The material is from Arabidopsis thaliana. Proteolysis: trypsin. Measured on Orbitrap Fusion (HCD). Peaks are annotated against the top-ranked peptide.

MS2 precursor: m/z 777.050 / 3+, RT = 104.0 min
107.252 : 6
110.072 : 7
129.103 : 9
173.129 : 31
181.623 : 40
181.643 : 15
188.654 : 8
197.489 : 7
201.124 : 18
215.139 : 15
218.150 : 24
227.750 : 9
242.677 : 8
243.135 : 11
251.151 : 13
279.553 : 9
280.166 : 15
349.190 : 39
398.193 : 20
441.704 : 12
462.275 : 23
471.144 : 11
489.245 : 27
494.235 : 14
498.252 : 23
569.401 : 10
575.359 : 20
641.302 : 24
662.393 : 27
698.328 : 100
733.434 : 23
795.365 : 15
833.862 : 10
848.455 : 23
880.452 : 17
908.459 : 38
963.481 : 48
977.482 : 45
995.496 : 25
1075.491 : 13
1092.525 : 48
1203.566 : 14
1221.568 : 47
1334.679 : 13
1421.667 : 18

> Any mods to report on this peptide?
No, none to report.

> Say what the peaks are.
| m/z | ion |
|---|---|
| 218.150 | y2 |
| 349.190 | y3 |
| 462.275 | y4 |
| 575.359 | y5 |
| 662.393 | y6 |
| 733.434 | y7 |
| 848.455 | y8 |
| 963.481 | y9 |
| 1092.525 | y10 |
| 1221.568 | y11 |
| 1421.667 | y13 |
| 251.151 | b2 |
| 494.235 | b4 |
| 641.302 | b5 |
| 698.328 | b6 |
| 398.193 | b7++ |
| 908.459 | b8 |
| 995.496 | b9 |
| 498.252 | b9++ |
| 129.103 | y1-H2O |
| 201.124 | y2-NH3 |
| 1075.491 | y10-NH3 |
| 1203.566 | y11-H2O |
| 977.482 | b9-H2O |
| 489.245 | b9-H2O++ |
| 215.139 | internal LE-CO |
| 243.135 | internal LE |
| 110.072 | imm H |

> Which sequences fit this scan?
LHQDFGPLSLEEDDASLLMAK
Match probability: 0.99

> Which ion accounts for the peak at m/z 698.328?
That peak, m/z 698.328, is b6: the first 6 residues (LHQDFG), charge 1+.

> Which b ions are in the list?
b2, b4, b5, b6, b7, b8 and b9.

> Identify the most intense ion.
The peak at m/z 698.328 comes from b6, that is, the first 6 residues (LHQDFG), charge 1+.